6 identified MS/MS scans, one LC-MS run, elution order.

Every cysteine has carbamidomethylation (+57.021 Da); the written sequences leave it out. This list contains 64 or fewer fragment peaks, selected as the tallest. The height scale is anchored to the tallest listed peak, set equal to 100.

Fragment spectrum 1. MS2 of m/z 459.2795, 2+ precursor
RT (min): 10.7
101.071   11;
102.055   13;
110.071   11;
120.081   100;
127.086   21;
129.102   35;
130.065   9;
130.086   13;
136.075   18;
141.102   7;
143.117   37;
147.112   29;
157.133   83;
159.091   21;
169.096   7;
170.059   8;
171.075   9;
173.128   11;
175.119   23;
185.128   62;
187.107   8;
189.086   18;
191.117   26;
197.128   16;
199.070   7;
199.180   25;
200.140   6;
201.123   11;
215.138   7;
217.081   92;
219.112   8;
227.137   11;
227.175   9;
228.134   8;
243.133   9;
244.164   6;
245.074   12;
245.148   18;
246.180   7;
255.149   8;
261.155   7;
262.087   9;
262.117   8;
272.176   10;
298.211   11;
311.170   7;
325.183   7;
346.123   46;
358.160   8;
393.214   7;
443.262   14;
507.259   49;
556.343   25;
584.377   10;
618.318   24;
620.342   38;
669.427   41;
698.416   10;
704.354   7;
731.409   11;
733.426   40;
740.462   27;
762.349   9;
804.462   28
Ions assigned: y1 +K 147.112; y2 +V 246.180; y3 +M(+15.99) 393.214; y4 +N 507.259; y5 +I 620.342; y6 +L 733.426; y7 +A 804.462; b2 +LA 185.128; b3 +L 298.211; y1-H2O 129.102; y1-NH3 130.086; y4-CH4SO 443.262; y5-CH4SO 556.343; y6-CH4SO 669.427; y7-CH4SO 740.462; a2 157.133
Proposed sequence: LALINM(+15.99)VK
Conf.: very strong, 99%
Other possibilities: none in contention
PTMs: oxidation on M6 | Formula: C41H76N10O11S | Protein's organism: Dictyostelium discoideum | Precursor neutral mass: 916.544 Da

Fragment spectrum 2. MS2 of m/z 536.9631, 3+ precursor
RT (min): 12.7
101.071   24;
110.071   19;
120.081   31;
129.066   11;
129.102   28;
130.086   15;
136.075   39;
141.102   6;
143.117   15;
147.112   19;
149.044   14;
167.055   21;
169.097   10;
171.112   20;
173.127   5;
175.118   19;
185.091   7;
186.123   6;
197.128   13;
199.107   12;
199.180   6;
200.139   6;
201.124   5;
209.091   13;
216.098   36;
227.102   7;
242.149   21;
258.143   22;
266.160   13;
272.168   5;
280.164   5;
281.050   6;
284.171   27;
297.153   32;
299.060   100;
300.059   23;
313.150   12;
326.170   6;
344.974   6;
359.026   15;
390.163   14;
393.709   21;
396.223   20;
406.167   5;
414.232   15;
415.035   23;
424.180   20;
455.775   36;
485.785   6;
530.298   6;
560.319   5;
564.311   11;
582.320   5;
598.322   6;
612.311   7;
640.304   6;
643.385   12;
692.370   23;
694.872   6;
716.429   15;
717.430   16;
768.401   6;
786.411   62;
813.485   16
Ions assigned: y1 +K 147.112; y2 +H 284.171; y4 +YI 560.319; y6 +PE 786.411; y6(2+) 393.709; y10(2+) 598.322; b4 414.232; b6 +PA 582.320; y1-H2O 129.102; y1-NH3 130.086; y2-H2O 266.160; y6-H2O 768.401; b3-NH3 326.170; b4-H2O 396.223; b6-H2O 564.311; b7-H2O 692.370; a1 101.071; int PAQ 297.153; int PEY 390.163; int PEYIH 640.304; imm. H 110.071; imm. Y 136.075
Proposed sequence: QTIAPAQLPEYIHK
Conf.: strong, 90%
Other possibilities: none in contention
PTMs: none | Formula: C74H117N19O21 | Protein's organism: Dictyostelium discoideum | Precursor neutral mass: 1607.867 Da

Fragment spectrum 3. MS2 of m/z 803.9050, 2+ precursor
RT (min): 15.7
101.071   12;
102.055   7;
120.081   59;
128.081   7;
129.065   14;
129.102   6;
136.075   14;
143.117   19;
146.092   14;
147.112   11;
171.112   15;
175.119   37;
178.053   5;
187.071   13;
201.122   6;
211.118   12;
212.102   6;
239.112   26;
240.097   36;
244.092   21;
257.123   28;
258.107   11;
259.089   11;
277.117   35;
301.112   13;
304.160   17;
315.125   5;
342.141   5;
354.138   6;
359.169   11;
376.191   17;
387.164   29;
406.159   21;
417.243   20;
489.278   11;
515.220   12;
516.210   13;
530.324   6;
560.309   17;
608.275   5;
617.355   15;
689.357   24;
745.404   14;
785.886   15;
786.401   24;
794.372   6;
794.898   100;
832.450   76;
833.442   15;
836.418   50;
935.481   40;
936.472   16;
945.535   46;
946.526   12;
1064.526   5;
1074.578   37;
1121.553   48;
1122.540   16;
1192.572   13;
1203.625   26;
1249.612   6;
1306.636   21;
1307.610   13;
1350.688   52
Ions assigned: y1 +R 175.119; y2 +E 304.160; y3 +I 417.243; y4 +L 530.324; y5 +S 617.355; y7 +SQ 832.450; y8 +L 945.535; y9 +E 1074.578; y10 +E 1203.625; y11 +F 1350.688; b2 +QQ 257.123; b2-H2O 239.112; b2-NH3 240.097; b3-NH3 387.164; b4-H2O 515.220; b4-NH3 516.210; a1 101.071; a3 376.191; precursor-H2O(2+) 794.898; int LS 201.122; int EE 259.089; int FE 277.117; int FEE 406.159; imm. E 102.055; imm. F 120.081
Proposed sequence: QQFEELSQSLIER
Conf.: very strong, 99%
Other possibilities: none in contention
PTMs: none | Formula: C69H111N19O25 | Protein's organism: Dictyostelium discoideum | Precursor neutral mass: 1605.795 Da

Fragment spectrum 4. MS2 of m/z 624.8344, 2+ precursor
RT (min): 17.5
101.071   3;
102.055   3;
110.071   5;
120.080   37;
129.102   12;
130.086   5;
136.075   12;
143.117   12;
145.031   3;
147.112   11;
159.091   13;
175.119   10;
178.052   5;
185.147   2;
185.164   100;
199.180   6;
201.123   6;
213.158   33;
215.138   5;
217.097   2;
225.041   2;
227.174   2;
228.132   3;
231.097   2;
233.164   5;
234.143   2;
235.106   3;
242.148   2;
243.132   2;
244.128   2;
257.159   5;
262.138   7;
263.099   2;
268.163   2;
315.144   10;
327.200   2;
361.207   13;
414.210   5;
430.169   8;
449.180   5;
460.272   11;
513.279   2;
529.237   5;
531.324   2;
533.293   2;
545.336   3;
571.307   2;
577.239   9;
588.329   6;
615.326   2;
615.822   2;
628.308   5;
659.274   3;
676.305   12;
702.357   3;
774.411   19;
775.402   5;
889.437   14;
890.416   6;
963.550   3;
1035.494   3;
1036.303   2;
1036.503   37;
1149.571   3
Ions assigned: y1 +K 147.112; y2 +D 262.138; y3 +V 361.207; y4 +V 460.272; y5 +Q 588.329; y6 +W 774.411; y7 +D 889.437; y8 +F 1036.503; b2 +VI 213.158; y1-H2O 129.102; y1-NH3 130.086; y2-H2O 244.128; y5-NH3 571.307; a2 185.164; precursor-H2O(2+) 615.822; int QV 228.132; int FD-CO 235.106; int FD 263.099; int WQ 315.144; int QVV 327.200; int WQV 414.210; int DWQ 430.169; int FDW 449.180; int WQVV 513.279; int DWQV 529.237; int FDWQ 577.239; imm. Q 101.071; imm. F 120.080; imm. W 159.091
Proposed sequence: VIFDWQVVDK
Conf.: very strong, 99%
Other possibilities: none in contention
PTMs: none | Formula: C60H89N13O16 | Protein's organism: Dictyostelium discoideum | Precursor neutral mass: 1247.654 Da

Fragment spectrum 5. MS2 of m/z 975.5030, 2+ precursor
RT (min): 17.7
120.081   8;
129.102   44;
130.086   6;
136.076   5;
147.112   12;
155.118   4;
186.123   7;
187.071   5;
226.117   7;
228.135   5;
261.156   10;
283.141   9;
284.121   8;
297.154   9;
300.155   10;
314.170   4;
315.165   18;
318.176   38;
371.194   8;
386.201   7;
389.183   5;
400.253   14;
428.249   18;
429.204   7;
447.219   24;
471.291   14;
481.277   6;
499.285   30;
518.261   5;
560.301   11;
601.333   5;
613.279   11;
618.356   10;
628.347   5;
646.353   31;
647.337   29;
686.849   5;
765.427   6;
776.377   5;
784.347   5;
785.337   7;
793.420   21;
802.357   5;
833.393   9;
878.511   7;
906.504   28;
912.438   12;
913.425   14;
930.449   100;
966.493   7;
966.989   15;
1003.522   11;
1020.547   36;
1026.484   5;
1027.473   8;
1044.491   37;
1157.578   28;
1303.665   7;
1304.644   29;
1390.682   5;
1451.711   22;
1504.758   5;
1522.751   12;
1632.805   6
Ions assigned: y1 +K 147.112; y2 +N 261.156; y3 +G 318.176; y4 +E 447.219; y5 +L 560.301; y6 +S 647.337; y7 +E 776.377; y8 +G 833.393; y9 +P 930.449; y10 +N 1044.491; y11 +L 1157.578; y12 +F 1304.644; y13 +F 1451.711; y14 +A 1522.751; b2 +KG 186.123; b3 +E 315.165; b4 +L 428.249; b5 +A 499.285; b6 +F 646.353; b7 +F 793.420; b8 +L 906.504; b9 +N 1020.547; b12 +PGE 1303.665; b13 +S 1390.682; y1-H2O 129.102; y1-NH3 130.086; y4-H2O 429.204; y9-H2O 912.438; y9-NH3 913.425; y10-H2O 1026.484; y10-NH3 1027.473; b3-H2O 297.154; b5-H2O 481.277; b6-H2O 628.347; b9-NH3 1003.522; b13-H2O(2+) 686.849; a4 400.253; a5 471.291; a6 618.356; a7 765.427; a8 878.511; precursor-H2O(2+) 966.493; precursor-NH3(2+) 966.989; int GE 187.071; int LN 228.135; int PGE 284.121; int GEL 300.155; int ELA 314.170; int GELA 371.194; int PGESLE 613.279; imm. F 120.081
Proposed sequence: KGELAFFLNPGESLEGNK
Conf.: very strong, 99%
Other possibilities: none in contention
PTMs: none | Formula: C88H136N22O28 | Protein's organism: Dictyostelium discoideum | Precursor neutral mass: 1948.991 Da

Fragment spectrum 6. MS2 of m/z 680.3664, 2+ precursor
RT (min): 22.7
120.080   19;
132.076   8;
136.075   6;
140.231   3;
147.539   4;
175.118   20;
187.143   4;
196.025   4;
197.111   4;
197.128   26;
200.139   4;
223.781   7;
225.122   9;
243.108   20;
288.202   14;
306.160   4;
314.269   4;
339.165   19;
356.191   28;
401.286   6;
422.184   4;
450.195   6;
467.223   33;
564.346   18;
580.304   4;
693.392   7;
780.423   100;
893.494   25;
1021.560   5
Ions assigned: y1 +R 175.118; y2 +L 288.202; y3 +L 401.286; y4 +Y 564.346; y5 +E 693.392; y6 +S 780.423; y7 +I 893.494; y8 +Q 1021.560; b2 +(-17.03)-QI 225.122; b3 +N 339.165; b4 +Q 467.223; b5 +I 580.304; b4-NH3 450.195; a2 197.128; int NQ 243.108; int INQ 356.191; imm. Y 136.075
Proposed sequence: (-17.03)-QINQISEYLLR
Conf.: very strong, 99%
Other possibilities: none in contention
PTMs: cyclisation to pyroglutamate on the N-terminus | Formula: C61H98N16O19 | Protein's organism: Dictyostelium discoideum | Precursor neutral mass: 1358.718 Da

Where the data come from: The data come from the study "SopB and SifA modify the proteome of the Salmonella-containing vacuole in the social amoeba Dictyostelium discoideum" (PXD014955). Species listed for the study: Dictyostelium discoideum and Salmonella enterica subsp. enterica serovar Typhimurium str. 14028S. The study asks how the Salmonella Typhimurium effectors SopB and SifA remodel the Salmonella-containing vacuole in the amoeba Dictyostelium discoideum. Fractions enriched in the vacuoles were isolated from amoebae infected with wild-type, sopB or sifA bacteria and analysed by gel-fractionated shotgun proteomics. Vacuole-enriched fractions run on NuPAGE 4-12% gel, each lane cut into 10 slices, reduced, alkylated, in-gel trypsin digestion, C18 desalting; nano-LC (EASY-nLC 1000, 15 cm C18, 30 min gradient) on Q Exactive Plus, DDA top-10 HCD. Experimental condition: fraction: gel slice 3. Enzymatic digestion was performed using trypsin. How were the ions fragmented? By HCD.